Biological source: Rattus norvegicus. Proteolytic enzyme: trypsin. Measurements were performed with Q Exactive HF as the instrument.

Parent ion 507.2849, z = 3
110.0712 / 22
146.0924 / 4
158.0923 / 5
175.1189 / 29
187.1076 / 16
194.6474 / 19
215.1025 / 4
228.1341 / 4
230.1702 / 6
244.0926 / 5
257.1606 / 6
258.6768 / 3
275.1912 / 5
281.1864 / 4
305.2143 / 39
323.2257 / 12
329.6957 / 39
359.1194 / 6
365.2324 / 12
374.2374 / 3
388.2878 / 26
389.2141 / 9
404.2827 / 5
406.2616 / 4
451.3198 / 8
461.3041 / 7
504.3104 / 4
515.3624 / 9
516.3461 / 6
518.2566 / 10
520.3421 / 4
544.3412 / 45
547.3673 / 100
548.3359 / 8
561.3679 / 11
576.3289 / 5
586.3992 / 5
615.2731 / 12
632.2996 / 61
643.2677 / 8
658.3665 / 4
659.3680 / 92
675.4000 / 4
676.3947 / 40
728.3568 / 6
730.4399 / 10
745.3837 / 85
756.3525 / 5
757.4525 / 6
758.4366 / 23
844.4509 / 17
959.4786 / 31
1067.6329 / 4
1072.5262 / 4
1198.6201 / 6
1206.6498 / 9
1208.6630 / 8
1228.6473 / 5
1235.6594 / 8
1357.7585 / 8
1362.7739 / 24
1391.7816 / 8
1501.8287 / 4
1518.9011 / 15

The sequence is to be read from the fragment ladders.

Precursor record: m/z 507.2849 | charge 3+ | neutral mass 1518.833 Da.

Start at 19.018 (water plus a proton) and follow the y series from the C-terminus:
y1 175.1189: +156.1011 = R
y3 389.2141: +214.0952 = perhaps D + V (order unknown)
y4 518.2566: +129.0425 = E
y5 632.2996: +114.0430 = N
y6 745.3837: +113.0841 = L/I
y7 844.4509: +99.0672 = V
y8 959.4786: +115.0277 = D
y9 1391.7816: +432.3030 = K(+304.21)
Taking the last y ion from MH+ leaves 128.06 = Q

b series, N-terminal residue first, counted from a proton (1.007):
b2 561.3679: +560.3606 = perhaps K(+304.21) + Q (order unknown)
b3 676.3947: +115.0268 = D

Reading, N- to C-terminus: QK[TMTpro]DVLNE[gap 214.0952]R (unresolved stretches are given as masses). Leu and Ile weigh the same, so both are written L.

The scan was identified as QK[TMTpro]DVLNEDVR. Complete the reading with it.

214.0952 Da is DV, whose residues add up to 214.095.
Peptide mass: 1518.833 Da (calculated).

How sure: firm
Assigned peaks:
ion	m/z
b3-NH3	659.3680
y6	745.3837
y5	632.2996
b2-NH3	544.3412
b3	676.3947
b3-H2O²⁺	329.6957
whole tag	305.2143
y8	959.4786
y1	175.1189
b4-NH3	758.4366
y7	844.4509
int DV-CO	187.1076
y5-NH3	615.2731
b2	561.3679
y4	518.2566
y3	389.2141
y9	1391.7816
int K[TMTpro]D	548.3359
y6-NH3	728.3568
b4-H2O	757.4525
y2-NH3	257.1606
int NED	359.1194
y1-NH3	158.0923
int NE	244.0926
b8-H2O	1228.6473
int LN	228.1341
b2²⁺	281.1864
int DV	215.1025
int K[TMTpro]D-CO	520.3421